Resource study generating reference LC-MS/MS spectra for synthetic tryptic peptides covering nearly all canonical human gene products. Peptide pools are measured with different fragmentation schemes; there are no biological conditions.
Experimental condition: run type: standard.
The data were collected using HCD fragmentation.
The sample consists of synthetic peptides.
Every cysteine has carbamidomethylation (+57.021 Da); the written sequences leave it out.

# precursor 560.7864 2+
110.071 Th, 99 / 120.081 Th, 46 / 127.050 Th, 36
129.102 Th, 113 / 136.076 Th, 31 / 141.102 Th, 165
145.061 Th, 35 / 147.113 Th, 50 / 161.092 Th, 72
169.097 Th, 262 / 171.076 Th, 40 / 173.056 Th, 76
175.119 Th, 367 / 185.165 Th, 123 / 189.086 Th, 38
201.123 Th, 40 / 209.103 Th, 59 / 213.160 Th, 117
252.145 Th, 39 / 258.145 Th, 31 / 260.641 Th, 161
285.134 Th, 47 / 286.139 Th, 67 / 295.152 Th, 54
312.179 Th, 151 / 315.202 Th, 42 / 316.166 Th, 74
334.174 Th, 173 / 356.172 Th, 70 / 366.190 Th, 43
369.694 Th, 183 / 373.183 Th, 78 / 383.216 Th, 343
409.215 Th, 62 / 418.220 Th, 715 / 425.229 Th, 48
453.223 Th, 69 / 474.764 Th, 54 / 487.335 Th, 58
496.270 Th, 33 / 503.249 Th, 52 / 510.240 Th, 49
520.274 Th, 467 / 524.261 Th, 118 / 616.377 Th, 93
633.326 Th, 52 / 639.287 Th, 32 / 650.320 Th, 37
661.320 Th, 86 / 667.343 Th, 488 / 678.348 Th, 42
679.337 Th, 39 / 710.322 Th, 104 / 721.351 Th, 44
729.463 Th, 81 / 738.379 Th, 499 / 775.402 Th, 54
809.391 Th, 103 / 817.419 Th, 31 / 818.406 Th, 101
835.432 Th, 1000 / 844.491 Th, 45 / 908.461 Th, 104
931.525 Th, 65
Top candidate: GDLPAFHAHR [near certain]
Elemental formula: C50H73N17O13
Monoisotopic mass: 1119.5574 Da
Precursor mass error: +0.8 ppm
Precursor neutral mass: 1119.558 Da
Marked peaks: 110.071 H immonium; 120.081 F immonium; 141.102 internal PA-CO; 145.061 a2; 169.097 internal PA; 173.056 b2; 175.119 y1; 209.103 internal HA; 258.145 a3; 285.134 internal FH; 286.139 b3; 295.152 y2-NH3; 312.179 y2; 316.166 internal PAF; 334.174 y5(2+); 356.172 internal AFH; 366.190 y3-NH3; 369.694 y6(2+); 383.216 y3; 418.220 y7(2+); 453.223 internal PAFH; 474.764 y8(2+); 503.249 y4-NH3; 520.274 y4; 524.261 internal PAFHA; 650.320 y5-NH3; 661.320 internal PAFHAH; 667.343 y5; 721.351 y6-NH3; 738.379 y6; 809.391 b8; 818.406 y7-NH3; 835.432 y7